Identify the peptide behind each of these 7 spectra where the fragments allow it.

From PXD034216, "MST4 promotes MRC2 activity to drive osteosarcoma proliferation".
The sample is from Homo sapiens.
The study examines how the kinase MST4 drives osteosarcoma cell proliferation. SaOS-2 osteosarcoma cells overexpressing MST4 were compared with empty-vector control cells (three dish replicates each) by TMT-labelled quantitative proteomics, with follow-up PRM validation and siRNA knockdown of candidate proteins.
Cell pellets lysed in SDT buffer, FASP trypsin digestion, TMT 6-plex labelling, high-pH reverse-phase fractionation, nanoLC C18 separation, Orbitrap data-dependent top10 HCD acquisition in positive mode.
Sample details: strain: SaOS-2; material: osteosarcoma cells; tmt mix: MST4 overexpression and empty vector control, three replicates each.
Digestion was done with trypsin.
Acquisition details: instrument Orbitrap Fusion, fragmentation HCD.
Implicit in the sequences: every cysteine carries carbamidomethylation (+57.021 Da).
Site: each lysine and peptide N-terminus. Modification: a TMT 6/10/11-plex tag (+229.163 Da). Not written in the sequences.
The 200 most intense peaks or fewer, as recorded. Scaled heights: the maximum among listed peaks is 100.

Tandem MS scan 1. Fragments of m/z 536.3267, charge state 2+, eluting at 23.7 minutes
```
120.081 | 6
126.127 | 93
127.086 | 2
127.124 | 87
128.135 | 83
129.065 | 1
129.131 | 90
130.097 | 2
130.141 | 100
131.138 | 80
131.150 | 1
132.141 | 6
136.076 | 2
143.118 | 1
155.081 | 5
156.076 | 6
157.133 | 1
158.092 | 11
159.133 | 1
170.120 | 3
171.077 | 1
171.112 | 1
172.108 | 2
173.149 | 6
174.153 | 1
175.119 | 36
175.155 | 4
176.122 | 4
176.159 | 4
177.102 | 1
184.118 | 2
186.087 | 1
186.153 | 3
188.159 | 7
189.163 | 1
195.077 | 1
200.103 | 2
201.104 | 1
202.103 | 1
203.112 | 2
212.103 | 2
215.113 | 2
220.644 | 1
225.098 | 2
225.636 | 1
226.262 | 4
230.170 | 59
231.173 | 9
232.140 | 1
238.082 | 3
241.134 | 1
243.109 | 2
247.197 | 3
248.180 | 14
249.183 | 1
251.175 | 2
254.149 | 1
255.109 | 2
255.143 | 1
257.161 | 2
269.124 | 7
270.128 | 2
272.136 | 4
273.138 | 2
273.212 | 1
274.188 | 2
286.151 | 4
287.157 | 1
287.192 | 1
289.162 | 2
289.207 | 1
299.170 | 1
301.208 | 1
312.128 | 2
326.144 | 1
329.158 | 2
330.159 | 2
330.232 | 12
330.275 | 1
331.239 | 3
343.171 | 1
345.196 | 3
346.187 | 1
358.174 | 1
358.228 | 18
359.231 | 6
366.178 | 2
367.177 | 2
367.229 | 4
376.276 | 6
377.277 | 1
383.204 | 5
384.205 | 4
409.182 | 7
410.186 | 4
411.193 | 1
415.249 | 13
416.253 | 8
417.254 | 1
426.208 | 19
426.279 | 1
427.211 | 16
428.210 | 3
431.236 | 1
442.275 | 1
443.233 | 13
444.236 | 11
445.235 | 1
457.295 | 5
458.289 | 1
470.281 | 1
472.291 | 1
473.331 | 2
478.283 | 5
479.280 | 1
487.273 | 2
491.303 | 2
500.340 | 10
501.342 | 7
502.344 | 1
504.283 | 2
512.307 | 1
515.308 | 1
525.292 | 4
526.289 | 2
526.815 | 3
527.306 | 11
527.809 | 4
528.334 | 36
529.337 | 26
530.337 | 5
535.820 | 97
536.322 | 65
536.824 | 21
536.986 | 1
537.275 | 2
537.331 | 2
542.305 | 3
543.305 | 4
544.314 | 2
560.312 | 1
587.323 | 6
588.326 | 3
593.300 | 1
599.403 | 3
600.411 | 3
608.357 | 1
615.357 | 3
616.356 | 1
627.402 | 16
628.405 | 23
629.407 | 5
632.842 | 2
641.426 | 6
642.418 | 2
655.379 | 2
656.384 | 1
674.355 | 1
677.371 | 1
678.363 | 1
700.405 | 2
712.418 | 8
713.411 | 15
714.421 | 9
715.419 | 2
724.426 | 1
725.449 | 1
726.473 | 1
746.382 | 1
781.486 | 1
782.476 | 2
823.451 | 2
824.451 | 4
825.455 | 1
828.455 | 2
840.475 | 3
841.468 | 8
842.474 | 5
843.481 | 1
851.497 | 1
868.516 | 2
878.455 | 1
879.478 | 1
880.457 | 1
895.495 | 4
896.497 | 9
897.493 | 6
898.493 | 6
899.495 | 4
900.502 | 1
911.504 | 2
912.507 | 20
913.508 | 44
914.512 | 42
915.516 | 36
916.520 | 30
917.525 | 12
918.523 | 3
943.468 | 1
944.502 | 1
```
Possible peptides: no peptide assigned

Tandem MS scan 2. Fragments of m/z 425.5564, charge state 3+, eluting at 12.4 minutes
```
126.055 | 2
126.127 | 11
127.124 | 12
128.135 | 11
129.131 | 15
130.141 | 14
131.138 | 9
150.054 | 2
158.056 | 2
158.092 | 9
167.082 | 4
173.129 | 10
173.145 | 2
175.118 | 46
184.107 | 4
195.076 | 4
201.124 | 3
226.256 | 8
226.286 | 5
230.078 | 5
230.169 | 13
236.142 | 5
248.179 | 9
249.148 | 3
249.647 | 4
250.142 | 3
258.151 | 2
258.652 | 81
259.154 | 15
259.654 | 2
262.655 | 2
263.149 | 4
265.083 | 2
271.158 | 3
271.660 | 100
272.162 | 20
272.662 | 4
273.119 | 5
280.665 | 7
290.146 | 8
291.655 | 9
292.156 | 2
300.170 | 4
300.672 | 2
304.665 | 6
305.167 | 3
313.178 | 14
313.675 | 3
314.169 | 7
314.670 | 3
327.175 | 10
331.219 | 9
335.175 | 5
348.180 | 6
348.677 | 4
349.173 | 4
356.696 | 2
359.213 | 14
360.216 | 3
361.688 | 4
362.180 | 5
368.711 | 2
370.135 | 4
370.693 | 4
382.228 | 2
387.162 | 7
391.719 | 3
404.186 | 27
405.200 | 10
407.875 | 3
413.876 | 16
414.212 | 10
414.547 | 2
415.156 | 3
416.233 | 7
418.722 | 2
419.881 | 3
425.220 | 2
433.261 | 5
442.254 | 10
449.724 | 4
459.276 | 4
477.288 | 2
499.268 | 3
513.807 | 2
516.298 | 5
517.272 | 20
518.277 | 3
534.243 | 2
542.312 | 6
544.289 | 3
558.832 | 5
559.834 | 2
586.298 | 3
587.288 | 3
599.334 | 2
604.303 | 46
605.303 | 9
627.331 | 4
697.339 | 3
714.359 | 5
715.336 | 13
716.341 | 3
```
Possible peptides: unassigned

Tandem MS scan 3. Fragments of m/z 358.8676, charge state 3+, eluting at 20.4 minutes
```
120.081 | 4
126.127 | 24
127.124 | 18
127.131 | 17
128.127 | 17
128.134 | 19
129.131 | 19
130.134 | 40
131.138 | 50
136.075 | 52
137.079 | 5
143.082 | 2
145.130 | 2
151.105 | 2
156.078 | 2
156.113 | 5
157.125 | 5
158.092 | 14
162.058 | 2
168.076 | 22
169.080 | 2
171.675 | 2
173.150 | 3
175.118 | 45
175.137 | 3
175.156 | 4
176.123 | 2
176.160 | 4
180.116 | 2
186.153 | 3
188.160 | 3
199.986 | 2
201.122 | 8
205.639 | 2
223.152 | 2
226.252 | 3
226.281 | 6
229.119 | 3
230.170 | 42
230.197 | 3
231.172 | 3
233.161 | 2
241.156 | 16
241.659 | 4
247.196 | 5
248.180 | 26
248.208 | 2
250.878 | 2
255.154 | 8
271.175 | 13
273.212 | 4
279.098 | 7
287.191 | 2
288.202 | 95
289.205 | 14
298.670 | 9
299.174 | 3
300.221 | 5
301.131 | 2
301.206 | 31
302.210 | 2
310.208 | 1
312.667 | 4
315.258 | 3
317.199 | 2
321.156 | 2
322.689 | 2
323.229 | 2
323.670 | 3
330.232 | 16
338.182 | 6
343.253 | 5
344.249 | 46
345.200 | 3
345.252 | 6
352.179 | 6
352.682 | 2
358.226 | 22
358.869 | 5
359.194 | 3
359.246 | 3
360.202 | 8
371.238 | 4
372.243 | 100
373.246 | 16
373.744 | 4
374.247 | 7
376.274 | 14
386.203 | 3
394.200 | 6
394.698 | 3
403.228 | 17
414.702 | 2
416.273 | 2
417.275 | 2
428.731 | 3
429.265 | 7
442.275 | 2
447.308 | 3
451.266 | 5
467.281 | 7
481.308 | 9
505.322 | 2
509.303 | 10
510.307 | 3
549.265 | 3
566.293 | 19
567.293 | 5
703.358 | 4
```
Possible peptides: no confident match

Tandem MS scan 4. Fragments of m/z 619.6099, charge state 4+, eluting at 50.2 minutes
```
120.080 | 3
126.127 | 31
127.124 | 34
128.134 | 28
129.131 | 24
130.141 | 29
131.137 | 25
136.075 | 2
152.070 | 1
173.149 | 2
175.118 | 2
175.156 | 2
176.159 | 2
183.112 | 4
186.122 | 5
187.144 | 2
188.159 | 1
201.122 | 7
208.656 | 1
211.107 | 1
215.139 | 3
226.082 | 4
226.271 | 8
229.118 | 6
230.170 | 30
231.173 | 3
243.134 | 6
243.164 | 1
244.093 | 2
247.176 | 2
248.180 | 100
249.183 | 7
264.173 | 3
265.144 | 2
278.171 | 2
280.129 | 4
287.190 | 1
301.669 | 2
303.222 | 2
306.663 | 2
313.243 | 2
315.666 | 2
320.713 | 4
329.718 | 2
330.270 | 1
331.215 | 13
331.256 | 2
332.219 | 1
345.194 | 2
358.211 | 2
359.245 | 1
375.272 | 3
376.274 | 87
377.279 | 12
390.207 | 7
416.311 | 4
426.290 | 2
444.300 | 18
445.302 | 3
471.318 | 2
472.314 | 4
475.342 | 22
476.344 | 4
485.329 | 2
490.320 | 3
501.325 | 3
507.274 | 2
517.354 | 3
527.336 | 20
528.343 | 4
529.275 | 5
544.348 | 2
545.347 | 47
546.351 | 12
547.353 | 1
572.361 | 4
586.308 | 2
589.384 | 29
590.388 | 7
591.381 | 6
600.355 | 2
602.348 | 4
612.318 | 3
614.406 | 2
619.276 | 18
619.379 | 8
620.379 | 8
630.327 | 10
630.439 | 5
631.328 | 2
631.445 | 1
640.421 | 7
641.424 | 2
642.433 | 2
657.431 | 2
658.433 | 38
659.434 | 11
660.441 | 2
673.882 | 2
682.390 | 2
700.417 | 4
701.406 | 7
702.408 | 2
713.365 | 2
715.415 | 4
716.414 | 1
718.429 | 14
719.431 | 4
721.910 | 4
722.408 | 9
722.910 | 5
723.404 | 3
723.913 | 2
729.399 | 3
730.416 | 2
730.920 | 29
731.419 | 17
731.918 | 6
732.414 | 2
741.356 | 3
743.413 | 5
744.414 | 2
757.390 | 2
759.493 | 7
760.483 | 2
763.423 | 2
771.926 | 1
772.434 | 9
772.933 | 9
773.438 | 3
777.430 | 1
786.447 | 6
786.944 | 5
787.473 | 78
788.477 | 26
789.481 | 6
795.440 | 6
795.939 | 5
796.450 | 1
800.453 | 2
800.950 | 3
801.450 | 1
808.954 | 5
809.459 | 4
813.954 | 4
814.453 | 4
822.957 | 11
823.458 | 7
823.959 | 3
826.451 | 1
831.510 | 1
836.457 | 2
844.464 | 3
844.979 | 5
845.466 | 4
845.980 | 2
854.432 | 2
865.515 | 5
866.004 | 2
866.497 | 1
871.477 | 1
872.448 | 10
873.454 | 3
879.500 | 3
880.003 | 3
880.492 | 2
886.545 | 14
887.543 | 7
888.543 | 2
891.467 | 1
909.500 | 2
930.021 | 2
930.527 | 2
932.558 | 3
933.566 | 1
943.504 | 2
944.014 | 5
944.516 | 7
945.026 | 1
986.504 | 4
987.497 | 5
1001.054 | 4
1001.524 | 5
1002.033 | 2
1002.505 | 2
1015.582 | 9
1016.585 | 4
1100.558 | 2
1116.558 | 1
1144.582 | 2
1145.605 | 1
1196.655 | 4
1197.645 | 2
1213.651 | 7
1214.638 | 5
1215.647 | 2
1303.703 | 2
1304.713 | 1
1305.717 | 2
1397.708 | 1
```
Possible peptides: no peptide assigned

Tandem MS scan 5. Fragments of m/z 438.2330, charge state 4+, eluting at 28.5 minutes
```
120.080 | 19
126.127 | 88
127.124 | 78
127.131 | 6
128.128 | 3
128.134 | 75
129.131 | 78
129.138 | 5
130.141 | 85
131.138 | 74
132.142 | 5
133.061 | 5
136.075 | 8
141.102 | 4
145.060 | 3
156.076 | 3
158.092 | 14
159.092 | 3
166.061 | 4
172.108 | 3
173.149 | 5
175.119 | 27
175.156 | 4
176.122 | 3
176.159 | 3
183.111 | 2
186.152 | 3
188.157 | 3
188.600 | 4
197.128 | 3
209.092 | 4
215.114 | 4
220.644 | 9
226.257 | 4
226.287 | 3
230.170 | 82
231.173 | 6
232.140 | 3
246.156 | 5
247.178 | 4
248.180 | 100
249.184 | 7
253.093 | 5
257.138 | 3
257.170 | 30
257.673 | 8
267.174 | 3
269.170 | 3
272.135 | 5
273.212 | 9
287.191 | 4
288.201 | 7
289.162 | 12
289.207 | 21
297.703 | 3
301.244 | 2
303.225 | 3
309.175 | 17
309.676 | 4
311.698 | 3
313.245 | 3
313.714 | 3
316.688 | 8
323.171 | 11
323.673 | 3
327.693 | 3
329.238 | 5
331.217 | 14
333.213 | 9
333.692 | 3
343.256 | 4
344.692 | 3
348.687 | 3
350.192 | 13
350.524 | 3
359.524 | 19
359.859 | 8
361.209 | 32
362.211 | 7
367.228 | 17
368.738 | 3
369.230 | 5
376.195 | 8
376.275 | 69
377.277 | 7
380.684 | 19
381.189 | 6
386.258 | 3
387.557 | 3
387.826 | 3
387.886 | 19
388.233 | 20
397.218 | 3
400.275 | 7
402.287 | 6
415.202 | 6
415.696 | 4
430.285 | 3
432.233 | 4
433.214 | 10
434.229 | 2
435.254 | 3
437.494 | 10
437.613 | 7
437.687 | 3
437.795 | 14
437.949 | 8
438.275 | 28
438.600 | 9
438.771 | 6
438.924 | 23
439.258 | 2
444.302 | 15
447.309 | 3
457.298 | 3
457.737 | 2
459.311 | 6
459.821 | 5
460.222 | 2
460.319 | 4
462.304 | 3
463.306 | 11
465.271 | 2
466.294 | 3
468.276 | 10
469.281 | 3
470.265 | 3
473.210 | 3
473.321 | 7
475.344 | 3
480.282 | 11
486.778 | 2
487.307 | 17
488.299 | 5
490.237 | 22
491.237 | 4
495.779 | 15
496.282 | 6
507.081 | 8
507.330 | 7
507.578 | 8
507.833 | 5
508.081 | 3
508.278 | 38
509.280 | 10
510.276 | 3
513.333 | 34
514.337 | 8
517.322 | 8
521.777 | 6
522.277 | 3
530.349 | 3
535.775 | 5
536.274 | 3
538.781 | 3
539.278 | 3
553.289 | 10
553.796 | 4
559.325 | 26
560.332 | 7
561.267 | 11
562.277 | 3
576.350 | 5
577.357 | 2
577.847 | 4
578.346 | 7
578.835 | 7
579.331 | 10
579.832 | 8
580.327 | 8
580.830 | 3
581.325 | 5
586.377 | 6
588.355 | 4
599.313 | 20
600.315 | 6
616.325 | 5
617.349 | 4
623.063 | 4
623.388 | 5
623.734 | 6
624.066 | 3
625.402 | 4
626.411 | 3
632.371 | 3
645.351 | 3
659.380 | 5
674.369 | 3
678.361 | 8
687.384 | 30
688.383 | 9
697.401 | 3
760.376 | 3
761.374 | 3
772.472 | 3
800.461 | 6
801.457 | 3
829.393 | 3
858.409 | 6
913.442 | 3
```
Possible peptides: none found

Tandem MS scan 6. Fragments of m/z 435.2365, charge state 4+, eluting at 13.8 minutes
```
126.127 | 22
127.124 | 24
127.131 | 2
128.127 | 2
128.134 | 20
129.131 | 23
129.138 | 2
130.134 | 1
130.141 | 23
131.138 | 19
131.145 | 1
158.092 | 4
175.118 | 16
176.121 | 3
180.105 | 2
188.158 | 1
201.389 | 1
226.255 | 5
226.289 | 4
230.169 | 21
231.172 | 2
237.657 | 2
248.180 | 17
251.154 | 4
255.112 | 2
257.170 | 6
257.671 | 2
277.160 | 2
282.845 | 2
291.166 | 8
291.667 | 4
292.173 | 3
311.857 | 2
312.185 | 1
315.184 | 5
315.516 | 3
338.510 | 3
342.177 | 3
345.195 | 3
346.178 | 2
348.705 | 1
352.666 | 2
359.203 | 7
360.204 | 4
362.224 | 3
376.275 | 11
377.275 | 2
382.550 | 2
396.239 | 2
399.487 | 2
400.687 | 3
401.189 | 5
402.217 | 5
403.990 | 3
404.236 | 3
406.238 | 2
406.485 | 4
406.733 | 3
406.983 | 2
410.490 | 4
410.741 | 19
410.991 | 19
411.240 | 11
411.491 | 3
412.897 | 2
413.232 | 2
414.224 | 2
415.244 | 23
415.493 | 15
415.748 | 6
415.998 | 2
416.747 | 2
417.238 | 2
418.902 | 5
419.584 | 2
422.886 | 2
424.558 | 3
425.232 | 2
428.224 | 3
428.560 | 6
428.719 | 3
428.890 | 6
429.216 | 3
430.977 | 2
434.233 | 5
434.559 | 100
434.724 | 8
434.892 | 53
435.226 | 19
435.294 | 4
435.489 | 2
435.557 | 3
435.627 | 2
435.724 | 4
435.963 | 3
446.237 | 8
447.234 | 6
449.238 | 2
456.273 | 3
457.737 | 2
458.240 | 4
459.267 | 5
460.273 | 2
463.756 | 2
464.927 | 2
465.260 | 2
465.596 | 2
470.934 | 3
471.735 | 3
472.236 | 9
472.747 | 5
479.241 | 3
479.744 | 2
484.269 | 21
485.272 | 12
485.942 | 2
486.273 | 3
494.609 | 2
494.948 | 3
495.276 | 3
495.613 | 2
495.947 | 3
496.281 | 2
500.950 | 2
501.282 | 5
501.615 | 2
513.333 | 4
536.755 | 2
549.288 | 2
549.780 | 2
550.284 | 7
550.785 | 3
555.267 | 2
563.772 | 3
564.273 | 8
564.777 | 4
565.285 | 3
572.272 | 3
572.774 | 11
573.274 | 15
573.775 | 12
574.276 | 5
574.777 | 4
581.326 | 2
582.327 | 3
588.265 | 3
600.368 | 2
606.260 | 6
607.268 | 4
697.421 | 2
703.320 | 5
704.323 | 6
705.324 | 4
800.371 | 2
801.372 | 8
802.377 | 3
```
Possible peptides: unknown

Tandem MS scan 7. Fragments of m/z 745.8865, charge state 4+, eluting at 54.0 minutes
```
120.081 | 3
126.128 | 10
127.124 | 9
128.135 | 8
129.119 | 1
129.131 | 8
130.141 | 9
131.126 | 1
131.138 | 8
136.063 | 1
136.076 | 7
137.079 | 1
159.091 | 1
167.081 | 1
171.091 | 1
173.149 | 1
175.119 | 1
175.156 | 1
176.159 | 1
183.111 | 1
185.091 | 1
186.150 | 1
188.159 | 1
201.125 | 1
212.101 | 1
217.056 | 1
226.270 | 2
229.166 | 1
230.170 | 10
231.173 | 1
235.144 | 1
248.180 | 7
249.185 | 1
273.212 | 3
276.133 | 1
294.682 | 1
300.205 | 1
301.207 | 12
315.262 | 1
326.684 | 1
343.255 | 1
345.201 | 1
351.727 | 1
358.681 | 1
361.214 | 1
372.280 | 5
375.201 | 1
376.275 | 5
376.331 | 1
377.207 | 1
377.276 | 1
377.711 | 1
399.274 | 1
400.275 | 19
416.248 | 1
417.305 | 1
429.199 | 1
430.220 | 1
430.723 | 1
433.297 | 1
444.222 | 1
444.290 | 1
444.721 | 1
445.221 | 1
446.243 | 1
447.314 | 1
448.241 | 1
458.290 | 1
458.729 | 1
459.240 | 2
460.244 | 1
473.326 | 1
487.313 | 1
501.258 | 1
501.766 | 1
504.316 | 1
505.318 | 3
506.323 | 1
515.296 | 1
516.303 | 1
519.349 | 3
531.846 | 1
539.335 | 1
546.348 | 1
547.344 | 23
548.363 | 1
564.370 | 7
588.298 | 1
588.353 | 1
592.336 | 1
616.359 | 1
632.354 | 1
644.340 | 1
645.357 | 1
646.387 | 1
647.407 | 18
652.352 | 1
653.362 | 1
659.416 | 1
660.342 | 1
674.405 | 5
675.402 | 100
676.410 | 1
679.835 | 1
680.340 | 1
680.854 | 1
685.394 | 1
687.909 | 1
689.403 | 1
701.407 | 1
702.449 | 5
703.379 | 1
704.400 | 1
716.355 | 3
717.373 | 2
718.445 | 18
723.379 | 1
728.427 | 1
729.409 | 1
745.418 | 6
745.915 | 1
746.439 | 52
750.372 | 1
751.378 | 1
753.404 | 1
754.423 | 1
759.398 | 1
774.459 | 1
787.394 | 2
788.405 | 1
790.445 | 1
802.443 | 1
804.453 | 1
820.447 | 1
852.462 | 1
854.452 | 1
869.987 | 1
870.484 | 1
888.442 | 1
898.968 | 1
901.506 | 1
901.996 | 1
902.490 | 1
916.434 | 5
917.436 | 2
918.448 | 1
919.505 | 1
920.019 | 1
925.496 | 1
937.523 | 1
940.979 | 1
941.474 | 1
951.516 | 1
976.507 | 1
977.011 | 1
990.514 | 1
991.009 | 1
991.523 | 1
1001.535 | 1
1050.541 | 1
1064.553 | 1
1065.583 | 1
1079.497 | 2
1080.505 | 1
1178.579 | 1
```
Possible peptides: no confident match